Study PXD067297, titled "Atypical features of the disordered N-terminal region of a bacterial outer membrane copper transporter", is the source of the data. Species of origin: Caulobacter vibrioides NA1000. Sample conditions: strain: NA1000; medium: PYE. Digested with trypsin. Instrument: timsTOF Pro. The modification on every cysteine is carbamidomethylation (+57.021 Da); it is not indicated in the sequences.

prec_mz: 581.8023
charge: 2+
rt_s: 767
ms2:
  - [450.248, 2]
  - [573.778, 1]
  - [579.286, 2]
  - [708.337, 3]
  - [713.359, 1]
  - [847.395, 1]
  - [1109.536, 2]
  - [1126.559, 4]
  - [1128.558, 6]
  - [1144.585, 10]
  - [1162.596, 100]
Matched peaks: y3 +QFR (450.248), y4 +E (579.286), y5 +E (708.337), b6 (713.359), y6-NH3 (847.395), precursor (1162.596)
Interpretation: QAVREEQFR
Posterior probability: 90%
Modifications: none
Monoisotopic mass: 1161.5891 Da
Precursor mass error: +0.8 ppm
Share of listed intensity explained: 82%
Bonds covered: 3 of 8
From protein: PspA/IM30 family regulatory protein (CCNA_02447, A0A0H3CC43)
Location: 179-187
Taxon: Caulobacter vibrioides
Precursor neutral mass: 1161.590 Da
Residues the ladder does not order: Q1-R4, Q7-R9